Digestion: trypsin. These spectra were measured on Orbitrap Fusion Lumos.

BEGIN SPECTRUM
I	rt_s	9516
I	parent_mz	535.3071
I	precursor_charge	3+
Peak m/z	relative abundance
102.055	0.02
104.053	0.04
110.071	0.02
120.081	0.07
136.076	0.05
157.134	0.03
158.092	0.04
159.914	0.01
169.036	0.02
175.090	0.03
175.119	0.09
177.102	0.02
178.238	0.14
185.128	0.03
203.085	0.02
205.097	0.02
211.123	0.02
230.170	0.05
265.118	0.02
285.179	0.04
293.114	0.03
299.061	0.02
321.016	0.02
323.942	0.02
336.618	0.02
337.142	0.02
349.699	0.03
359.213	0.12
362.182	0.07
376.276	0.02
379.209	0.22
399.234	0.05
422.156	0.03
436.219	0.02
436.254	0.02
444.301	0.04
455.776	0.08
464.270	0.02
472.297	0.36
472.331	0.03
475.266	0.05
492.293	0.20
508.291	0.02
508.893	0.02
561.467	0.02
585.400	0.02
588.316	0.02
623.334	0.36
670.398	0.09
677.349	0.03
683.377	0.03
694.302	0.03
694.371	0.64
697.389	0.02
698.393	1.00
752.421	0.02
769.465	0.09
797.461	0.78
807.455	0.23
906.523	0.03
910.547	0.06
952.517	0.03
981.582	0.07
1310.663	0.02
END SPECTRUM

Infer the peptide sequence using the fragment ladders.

The neutral mass of the precursor (m/z 535.3071, 3+) is 1602.899 Da.

y series, read from the C-terminus, beginning at water plus a proton (19.018):
y1 175.119: +156.101 = R
y3 379.209: +204.090 = perhaps F + G (order unknown)
y4 492.293: +113.084 = L/I
y5 623.334: +131.041 = M
y6 694.371: +71.037 = A
y7 807.455: +113.084 = L/I
y8 906.523: +99.068 = V
Last y -> MH+ (whole peptide): 697.38 = residues not identified by this step

For the b series, read from the N-terminus and start from a proton (1.007):
b1 359.213: +358.206 = E with the terminal +229.16
b2 472.297: +113.084 = L/I
b4 698.393: +226.096 = perhaps E + P (order unknown)
b5 797.461: +99.068 = V
b6 910.547: +113.086 = L/I
b7 981.582: +71.035 = A

These steps get as far as (tmt)-EL[226.096 Da]VLAML[204.090 Da]R, leaving the gaps open. Read L as L or I.

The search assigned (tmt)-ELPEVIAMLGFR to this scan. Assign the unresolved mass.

Gap 226.096 -> PE (226.095)
Gap 204.090 -> GF (204.090)
Calculated mass 1602.901 Da; observed 1602.899 Da.

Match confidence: 0.99
Fragment annotation: 102.055 E immonium, 104.053 M immonium, 120.081 F immonium, 157.134 int IA-CO, 158.092 y1-NH3, 175.090 int AM-CO, 175.119 y1, 177.102 int GF-CO, 185.128 int IA, 203.085 int AM, 205.097 int GF, 230.170 tag ion, 359.213 b1, 362.182 y3-NH3, 379.209 y3, 444.301 a2, 472.297 b2, 475.266 y4-NH3, 492.293 y4, 623.334 y5, 670.398 a4, 677.349 y6-NH3, 694.371 y6, 698.393 b4, 769.465 a5, 797.461 b5, 807.455 y7, 906.523 y8, 910.547 b6, 981.582 b7